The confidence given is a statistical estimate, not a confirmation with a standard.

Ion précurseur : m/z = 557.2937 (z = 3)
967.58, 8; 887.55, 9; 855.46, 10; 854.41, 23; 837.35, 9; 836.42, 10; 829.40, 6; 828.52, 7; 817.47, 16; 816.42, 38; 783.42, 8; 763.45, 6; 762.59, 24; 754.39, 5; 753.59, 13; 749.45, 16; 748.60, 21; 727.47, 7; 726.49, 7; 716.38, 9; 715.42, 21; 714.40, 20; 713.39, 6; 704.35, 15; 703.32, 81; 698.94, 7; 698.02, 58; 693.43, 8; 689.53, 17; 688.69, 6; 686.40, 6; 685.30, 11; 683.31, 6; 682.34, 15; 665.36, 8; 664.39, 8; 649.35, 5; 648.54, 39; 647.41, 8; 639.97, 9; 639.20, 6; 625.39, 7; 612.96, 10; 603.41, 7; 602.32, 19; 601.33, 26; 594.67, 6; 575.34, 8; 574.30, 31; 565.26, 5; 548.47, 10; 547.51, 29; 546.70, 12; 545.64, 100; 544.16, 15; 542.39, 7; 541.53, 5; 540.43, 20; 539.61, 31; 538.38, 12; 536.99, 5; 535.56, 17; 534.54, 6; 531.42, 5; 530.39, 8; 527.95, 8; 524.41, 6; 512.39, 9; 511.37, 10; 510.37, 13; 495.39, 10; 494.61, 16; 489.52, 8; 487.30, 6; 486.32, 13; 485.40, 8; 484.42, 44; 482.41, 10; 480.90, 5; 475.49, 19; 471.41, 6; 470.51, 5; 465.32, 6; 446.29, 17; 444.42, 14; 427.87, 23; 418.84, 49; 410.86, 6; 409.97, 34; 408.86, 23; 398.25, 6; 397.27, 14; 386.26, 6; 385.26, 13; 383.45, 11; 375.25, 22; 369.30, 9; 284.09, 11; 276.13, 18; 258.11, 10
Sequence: QPANATVTAIEQAVEK [almost certain]
Chemical formula: C71H120N20O26 | Precursor mass error: -5.4 ppm | Matched intensity: 44%
Assigned peaks: y(6) 703.32 | b(14)^2 698.02 | b(9)-18^2 418.84 | b(10)^2 484.42 | b(13)^2 648.54 | y(7) 816.42 | y(5) 574.30 | b(15)^2 or y(15)-18^2 762.59 | b(9)^2 427.87 | y(7)^2 408.86 | b(9) 854.41 | y(3) 375.25 | y(2) 276.13 | y(4) 446.29 | y(7) 13C 817.47 | y(6) 13C 704.35 | b(7) 682.34 | y(8)^2 444.42 | y(6)-18 685.30 | b(9)-18 836.42 | b(9) 13C 855.46 | b(12)^2 612.96 | y(2)-18 258.11 | y(8) 887.55 | b(10) 967.58 | b(8) 783.42 | b(7)-18 664.39 | y(5) 13C 575.34 | b(7) 13C 683.31 | b(6)-18 565.26

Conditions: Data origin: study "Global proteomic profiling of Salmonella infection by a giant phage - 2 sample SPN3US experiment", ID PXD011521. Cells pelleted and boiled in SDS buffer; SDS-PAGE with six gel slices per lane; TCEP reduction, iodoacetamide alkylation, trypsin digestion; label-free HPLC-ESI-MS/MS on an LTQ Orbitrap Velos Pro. Digestion enzyme: trypsin. Measured on LTQ Orbitrap Velos. Expect fragment mass errors of up to 0.5 m/z.